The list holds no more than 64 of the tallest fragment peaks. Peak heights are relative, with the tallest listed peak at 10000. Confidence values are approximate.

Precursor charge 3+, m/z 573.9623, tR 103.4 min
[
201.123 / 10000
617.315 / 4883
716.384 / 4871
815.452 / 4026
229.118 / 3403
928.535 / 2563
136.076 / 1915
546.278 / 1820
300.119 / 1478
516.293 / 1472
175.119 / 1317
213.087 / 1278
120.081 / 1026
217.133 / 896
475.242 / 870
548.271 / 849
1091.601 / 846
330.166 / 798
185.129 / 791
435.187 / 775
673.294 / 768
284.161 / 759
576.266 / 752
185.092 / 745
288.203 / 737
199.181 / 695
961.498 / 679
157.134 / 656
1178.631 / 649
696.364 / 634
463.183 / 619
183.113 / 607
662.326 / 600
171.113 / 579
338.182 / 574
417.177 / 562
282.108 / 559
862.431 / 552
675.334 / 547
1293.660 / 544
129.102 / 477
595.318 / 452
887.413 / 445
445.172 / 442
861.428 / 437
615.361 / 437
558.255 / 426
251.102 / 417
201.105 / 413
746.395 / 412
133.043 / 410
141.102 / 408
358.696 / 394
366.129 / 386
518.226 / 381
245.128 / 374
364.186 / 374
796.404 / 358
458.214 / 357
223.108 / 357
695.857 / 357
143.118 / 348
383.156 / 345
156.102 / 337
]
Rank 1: DLTPDSYLVVAAHYR (confident)
Mods: none | Molecular formula: C78H118N20O24 | Theoretical neutral mass: 1718.8628 Da | Mass error: +1.3 ppm | Matched intensity: 72% | Cleavages seen: 13 of 14 | Taxon: Dicentrarchus labrax | Observed mass: 1718.865 Da | Residues the ladder does not order: D1-L2
Matched peaks:
136.076 → immonium Y
143.118 → VA-CO internal
171.113 → VA internal
175.119 → y1
185.092 → PD-CO internal
201.123 → a2
213.087 → PD internal
223.108 → SY-CO internal
229.118 → b2
251.102 → SY internal
282.108 → PDS-H2O internal
300.119 → PDS internal
330.166 → b3
338.182 → y2
358.696 → y6++
364.186 → SYL internal
366.129 → DSY internal
458.214 → y3-NH3
463.183 → PDSY internal
475.242 → y3
546.278 → y4
576.266 → PDSYL internal
617.315 → y5
675.334 → PDSYLV internal
695.857 → y12++
716.384 → y6
815.452 → y7
887.413 → b8-H2O
928.535 → y8
1091.601 → y9
1178.631 → y10
1293.660 → y11

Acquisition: organism=Dicentrarchus labrax. The sample: material: liver; time: 85 days of feeding. Digested with trypsin. The instrument in this experiment was Q Exactive.